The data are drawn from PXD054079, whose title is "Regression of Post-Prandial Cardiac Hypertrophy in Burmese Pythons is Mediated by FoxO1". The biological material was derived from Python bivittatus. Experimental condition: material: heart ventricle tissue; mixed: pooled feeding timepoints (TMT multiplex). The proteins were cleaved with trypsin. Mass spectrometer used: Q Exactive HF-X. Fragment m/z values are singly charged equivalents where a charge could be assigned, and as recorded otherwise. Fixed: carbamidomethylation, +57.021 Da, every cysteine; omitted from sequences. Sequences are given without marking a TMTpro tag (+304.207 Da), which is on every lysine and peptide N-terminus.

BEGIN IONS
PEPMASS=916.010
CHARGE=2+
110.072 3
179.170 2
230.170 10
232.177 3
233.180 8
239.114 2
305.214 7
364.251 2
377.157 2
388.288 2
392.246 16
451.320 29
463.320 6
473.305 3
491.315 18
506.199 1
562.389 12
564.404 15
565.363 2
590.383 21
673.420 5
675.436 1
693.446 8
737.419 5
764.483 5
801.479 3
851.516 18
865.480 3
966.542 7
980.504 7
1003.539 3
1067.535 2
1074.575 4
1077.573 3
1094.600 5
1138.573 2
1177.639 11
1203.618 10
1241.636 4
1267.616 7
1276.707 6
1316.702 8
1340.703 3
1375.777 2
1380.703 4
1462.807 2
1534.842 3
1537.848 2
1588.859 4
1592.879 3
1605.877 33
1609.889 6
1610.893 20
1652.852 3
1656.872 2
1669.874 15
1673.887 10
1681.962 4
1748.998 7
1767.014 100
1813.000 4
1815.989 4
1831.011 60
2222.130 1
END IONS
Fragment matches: 451.320: y1+ +K | 564.404: y2+ +I | 693.446: y3+ +E | 764.483: y4+ +A | 851.516: y5+ +S | 966.542: y6+ +D | 1094.600: y7+ +Q | 1241.636: y8+ +M[Oxidation] | 1340.703: y9+ +V | 392.246: b1+ +S | 491.315: b2+ +V | 590.383: b3+ +V | 737.419: b4+ +M[Oxidation] | 865.480: b5+ +Q | 980.504: b6+ +D | 1067.535: b7+ +S | 1138.573: b8+ +A | 1267.616: b9+ +E | 1380.703: b10+ +I | 675.436: y3-H2O+ | 1077.573: y7-NH3+ | 1177.639: y8-CH4SO+ | 1276.707: y9-CH4SO+ | 1375.777: y10-CH4SO+ | 473.305: b2-H2O+ | 673.420: b4-CH4SO+ | 801.479: b5-CH4SO+ | 1003.539: b7-CH4SO+ | 1074.575: b8-CH4SO+ | 1203.618: b9-CH4SO+ | 1316.702: b10-CH4SO+ | 364.251: a1+ | 463.320: a2+ | 562.389: a3+ | 1831.011: prec+ | 305.214: cleaved tag
Rank 1: SVVM[Oxidation]QDSAEIK
Match probability: 99%
Lower-ranked matches: none
Elemental formula: C66[13C]14H137N15[15N]4O26S
Calculated monoisotopic mass: 1830.0054 Da
Cleavages seen: 10 of 10
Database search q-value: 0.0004
Residues the ladder does not order: none